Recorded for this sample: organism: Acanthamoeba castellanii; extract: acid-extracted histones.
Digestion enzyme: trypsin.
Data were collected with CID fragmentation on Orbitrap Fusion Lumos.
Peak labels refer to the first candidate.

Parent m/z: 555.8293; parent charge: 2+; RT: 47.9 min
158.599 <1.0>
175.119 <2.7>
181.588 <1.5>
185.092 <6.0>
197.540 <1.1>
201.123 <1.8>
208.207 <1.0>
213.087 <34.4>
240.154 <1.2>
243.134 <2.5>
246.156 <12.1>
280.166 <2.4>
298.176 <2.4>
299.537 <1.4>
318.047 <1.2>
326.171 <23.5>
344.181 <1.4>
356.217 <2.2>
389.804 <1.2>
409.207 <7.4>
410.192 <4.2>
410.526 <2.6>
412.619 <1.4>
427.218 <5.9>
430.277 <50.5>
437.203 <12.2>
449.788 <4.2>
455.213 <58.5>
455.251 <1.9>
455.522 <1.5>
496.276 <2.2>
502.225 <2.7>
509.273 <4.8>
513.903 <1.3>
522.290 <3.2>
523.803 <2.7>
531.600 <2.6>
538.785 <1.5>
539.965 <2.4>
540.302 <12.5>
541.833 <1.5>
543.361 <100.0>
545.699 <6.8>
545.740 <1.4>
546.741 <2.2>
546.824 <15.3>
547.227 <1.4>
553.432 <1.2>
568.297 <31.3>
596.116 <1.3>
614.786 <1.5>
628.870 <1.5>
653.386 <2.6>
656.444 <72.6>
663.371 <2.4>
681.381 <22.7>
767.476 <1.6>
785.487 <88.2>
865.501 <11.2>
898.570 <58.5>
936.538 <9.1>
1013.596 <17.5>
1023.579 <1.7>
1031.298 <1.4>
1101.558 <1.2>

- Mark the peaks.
  - y1 +R, 175.119
- y2 +A, 246.156
- y3 +K(prop), 430.277
- y4 +I, 543.361
- y5 +I, 656.444
- y6 +E, 785.487
- y7 +I, 898.570
- y7^2, 449.788
- y8 +D, 1013.596
- b2 +PD, 213.087
- b3 +I, 326.171
- b4 +E, 455.213
- b5 +I, 568.297
- b6 +I, 681.381
- b7 +K(prop), 865.501
- b8 +A, 936.538
- y6-18, 767.476
- b4-18, 437.203
- b6-18, 663.371
- a2, 185.092
- a3, 298.176
- a4, 427.218
- a5, 540.302
- a6, 653.386
- prec-18^2, 546.824
- int. IE, 243.134
- int. IEI, 356.217

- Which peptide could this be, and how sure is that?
  * PDIEIIK(prop)AR (fairly confident, 90%)

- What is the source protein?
  Double-stranded DNA-binding protein (NVIE_015190, A0A060HGN1, Nitrososphaera viennensis), residues 8 to 16.